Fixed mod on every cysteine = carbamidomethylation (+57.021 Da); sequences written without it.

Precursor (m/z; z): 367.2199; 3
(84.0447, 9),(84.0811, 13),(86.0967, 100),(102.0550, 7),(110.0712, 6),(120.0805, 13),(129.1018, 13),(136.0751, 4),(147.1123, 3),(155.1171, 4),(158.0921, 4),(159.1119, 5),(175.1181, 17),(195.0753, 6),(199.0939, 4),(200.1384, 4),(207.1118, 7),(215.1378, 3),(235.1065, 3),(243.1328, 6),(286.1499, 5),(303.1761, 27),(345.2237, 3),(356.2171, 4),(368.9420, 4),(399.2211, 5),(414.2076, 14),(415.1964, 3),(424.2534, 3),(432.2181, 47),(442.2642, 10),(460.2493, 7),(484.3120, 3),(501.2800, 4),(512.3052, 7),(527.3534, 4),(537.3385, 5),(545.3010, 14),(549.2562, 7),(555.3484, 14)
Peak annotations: y1 175.1181; y2 303.1761; y3 432.2181; y4 545.3010; b2 200.1384; b4 442.2642; b5 555.3484; y1-17 158.0921; y2-17 286.1499; y3-18 414.2076; y3-17 415.1964; b4-18 424.2534; b5-18 537.3385; a5 527.3534; internal LE-28 215.1378; internal LE 243.1328; internal LEL 356.2171; internal KLEL 484.3120; Imm-E-18 84.0447; Imm-K-17 84.0811; Imm-L/I 86.0967; Imm-E 102.0550
Candidate peptides:
1. AKLELLEQR, probability 99%
Mods: none
Calculated mass: 1098.6397 Da
Share of listed intensity explained: 75%
Bond coverage: 6 of 8
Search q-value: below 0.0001
Neutral mass: 1098.638 Da
Residues whose order the peaks leave open: A1-K2, L3-E4

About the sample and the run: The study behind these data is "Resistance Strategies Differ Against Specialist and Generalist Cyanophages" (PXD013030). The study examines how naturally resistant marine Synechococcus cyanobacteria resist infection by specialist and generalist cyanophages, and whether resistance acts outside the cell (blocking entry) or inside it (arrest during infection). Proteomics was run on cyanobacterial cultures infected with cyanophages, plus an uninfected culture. Recorded for this sample: organism: Synechococcus; treatment: cyanophage infection. Digested with trypsin. The instrument was Q Exactive, and the fragmentation method was HCD.